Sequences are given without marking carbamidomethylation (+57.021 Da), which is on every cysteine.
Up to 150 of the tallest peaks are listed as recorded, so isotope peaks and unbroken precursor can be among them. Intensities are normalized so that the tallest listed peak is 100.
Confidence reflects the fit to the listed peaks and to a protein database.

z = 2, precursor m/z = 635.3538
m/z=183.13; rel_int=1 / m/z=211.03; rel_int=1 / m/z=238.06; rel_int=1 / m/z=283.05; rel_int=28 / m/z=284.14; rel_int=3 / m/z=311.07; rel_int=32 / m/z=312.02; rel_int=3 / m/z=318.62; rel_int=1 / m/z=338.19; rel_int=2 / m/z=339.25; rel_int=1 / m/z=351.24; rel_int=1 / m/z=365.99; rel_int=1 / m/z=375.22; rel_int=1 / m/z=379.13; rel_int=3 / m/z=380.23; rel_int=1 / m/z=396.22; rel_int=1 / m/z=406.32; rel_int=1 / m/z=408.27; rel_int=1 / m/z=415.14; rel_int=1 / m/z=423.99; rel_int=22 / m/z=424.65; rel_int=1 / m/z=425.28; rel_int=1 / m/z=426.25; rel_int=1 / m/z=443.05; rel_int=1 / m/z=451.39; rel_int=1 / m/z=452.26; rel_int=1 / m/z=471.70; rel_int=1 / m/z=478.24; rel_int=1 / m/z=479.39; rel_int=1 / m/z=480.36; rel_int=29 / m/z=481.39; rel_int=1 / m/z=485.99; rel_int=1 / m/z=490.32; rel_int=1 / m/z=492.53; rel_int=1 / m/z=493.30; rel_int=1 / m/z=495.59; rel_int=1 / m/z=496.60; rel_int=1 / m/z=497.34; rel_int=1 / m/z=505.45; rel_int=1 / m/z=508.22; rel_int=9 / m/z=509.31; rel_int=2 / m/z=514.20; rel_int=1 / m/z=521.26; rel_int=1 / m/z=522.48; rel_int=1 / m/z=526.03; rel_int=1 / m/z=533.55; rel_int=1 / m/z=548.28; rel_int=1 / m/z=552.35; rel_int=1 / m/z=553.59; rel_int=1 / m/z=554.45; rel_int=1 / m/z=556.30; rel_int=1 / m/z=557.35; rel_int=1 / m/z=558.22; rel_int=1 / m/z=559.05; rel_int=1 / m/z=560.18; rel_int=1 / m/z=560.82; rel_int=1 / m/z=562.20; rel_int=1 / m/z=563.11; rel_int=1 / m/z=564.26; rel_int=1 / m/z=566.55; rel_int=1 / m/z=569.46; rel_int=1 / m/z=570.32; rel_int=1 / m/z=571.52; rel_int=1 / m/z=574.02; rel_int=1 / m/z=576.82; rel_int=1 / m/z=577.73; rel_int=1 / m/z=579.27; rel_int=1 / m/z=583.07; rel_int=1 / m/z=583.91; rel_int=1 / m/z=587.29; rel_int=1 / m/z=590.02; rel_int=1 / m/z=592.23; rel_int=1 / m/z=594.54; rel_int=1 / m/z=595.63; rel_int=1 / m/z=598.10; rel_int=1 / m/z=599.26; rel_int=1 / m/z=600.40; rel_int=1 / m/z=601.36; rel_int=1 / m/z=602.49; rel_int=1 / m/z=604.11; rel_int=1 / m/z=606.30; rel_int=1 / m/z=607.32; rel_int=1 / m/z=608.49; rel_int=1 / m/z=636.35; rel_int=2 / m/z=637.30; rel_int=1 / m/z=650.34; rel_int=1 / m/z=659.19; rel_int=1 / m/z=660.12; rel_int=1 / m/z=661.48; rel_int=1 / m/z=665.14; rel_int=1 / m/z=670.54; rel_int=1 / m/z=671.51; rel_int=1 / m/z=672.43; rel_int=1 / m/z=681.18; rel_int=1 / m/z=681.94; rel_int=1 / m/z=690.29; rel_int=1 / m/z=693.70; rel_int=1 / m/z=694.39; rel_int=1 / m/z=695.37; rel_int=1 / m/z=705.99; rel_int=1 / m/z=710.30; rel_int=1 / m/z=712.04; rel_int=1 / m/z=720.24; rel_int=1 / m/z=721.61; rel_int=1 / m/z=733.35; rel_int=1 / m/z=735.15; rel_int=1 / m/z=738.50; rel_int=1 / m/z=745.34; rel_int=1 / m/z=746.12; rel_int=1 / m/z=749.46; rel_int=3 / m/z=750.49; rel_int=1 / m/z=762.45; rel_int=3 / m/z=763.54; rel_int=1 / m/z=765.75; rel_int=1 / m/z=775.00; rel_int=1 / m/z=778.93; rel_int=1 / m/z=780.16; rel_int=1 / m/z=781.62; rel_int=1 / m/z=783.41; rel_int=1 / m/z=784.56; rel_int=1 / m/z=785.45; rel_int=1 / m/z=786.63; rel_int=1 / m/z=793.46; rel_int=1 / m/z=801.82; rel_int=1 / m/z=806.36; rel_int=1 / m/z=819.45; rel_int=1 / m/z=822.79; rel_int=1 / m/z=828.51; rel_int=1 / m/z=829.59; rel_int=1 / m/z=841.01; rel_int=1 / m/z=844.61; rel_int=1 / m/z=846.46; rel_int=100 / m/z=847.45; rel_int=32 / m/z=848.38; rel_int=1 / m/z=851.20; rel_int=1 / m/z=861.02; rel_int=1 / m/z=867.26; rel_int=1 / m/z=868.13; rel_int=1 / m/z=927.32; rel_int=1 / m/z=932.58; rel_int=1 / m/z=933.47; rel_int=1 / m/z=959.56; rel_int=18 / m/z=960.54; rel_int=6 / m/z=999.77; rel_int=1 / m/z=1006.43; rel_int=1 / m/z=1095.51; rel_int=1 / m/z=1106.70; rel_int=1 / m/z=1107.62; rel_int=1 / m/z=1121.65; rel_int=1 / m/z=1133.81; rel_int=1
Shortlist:
1) YFLPIQGLYR | 0.99
Mods: none
Calculated monoisotopic mass: 1268.6917 Da
Matched intensity: 80%
Bond coverage: 4 of 9
Neutral mass: 1268.693 Da
Peak labels:
- y7, 846.46
- b2, 311.07
- y7 13C, 847.45
- y8(2+), 480.36
- a2, 283.05
- y7(2+), 423.99
- y8, 959.56
- y4, 508.22
- y8 13C, 960.54
- y6, 749.46
- b6, 762.45
- y4 13C, 509.31
- y6 13C, 750.49
- b6 13C, 763.54

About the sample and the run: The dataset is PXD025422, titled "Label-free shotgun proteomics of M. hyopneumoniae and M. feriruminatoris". Species listed for the study: Mesomycoplasma hyopneumoniae 232 and Mycoplasma feriruminatoris. Experimental condition: strain: 232; material: cells; medium: Hayflick medium without glucose with 0.5% sodium pyruvate; time: 48 h growth. Digestion protease: trypsin. Spectra were recorded on LTQ Orbitrap Velos using CID fragmentation. The fragment scans are low resolution (about ±0.5 m/z).